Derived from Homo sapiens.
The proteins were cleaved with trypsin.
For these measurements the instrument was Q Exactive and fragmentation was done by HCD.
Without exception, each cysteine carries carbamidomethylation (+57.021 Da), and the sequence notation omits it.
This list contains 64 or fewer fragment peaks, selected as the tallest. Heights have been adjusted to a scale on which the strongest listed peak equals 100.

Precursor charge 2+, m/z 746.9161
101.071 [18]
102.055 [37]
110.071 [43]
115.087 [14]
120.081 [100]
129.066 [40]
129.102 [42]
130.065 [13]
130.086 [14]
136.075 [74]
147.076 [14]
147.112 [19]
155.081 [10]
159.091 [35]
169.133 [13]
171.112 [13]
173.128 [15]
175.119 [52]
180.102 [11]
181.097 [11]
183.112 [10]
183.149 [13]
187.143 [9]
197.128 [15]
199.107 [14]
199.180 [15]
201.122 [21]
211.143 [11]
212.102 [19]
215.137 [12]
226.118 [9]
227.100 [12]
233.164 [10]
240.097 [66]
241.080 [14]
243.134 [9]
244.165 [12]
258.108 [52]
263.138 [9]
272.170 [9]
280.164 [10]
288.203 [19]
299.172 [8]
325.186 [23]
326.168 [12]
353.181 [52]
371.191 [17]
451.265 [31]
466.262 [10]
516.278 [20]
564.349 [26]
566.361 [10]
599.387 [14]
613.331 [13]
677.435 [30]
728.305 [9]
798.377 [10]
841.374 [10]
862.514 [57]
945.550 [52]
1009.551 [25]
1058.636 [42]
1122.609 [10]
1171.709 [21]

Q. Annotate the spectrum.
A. Imm-Q (101.07), a1+ (102.06), Imm-Y (136.08), y1+ (175.12), b2-H2O+ (240.10), b2-NH3+ (241.08), b2+ (258.11), y2+ (288.20), NAL internal (299.17), b3-H2O+ (353.18), b3+ (371.19), y3+ (451.27), b4-H2O+ (466.26), y4+ (564.35), y5+ (677.44), b7-H2O+ (798.38), y7+ (862.51), y8-CH4SO+ (945.55), y8+ (1009.55), y9-CH4SO+ (1058.64)

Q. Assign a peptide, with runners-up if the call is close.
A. EQLLM(ox)NALLYLR
Confidence: 0.99

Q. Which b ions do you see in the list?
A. b2 and b3.

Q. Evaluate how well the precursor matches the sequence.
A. The theoretical m/z is 746.9132, which gives an error of +3.8 ppm.

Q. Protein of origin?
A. Midasin (MDN1, Q9NU22), residues 3496 to 3507.